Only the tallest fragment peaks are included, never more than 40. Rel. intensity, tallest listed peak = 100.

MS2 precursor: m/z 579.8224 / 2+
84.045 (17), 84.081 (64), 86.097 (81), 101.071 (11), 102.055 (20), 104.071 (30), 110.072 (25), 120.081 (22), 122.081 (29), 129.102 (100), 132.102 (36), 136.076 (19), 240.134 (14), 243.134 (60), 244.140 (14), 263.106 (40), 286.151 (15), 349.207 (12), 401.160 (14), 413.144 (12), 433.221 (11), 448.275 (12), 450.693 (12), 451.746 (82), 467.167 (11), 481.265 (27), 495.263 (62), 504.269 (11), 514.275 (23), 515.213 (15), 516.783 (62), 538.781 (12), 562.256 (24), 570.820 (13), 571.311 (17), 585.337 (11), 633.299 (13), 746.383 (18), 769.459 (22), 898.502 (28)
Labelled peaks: 132.102 [y1] | 585.337 [b5] | 769.459 [b7] | 898.502 [b8] | 514.275 [b9²⁺] | 243.134 [y2-H2O] | 240.134 [b2-H2O] | 570.820 [p-H2O²⁺] | 571.311 [p-NH3²⁺] | 84.045 [immonium E-H2O] | 84.081 [immonium K-NH3] | 86.097 [immonium L/I] | 101.071 [immonium Q] | 102.055 [immonium E]
Call: KEKAQALEEL (strong)
Modified residues: none
Chemical formula: C50H87N13O18
Calculated monoisotopic mass: 1157.6292 Da
Explained intensity: 37%
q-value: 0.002
From protein: Proliferation marker protein Ki-67 (MKI67, P46013)
Order taken from the database: K1-Q5, A6-L7

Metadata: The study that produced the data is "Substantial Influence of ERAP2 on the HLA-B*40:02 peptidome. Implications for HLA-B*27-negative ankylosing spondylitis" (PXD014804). This one is from Homo sapiens. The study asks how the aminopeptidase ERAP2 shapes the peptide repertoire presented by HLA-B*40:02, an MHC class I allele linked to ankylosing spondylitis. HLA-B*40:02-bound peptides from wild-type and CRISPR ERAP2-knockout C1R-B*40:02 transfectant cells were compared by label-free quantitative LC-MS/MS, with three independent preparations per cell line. The sample: strain: HMy2.C1R transfected with HLA-B*40:02; material: B lymphoblastoid cells; extract: HLA class I-bound peptides (W6/32 immunoaffinity, acid elution). Take into account that no protease digestion was applied to these peptides. Fragmentation by HCD; spectra measured on Q Exactive.